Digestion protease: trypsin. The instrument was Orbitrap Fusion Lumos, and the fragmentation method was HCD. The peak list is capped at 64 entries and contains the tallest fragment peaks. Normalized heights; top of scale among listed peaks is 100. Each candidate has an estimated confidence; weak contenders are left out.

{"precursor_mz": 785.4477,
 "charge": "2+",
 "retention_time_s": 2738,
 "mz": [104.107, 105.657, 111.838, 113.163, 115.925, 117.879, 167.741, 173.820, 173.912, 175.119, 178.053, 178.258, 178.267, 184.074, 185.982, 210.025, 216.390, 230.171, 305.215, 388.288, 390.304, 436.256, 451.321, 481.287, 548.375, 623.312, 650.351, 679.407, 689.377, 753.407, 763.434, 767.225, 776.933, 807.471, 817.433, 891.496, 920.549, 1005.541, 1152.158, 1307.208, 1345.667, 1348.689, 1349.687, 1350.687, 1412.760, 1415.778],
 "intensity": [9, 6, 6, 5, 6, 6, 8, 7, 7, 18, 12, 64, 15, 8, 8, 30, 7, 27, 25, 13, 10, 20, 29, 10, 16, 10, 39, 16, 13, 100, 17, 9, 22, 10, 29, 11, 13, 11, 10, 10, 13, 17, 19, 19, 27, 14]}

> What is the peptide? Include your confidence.
1) (+304.21)-MVDLQNNK(+304.21) - very high, 99%

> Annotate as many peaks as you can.
650.351 is b3; 451.321 is y1; 305.215 is tag ion; 776.933 is precursor-NH3++; 436.256 is b1; 763.434 is b4; 679.407 is y3; 920.549 is y5; 891.496 is b5; 1005.541 is b6; 807.471 is y4

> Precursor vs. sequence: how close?
Using the theoretical m/z of 785.4494, one obtains an error of -2.1 ppm.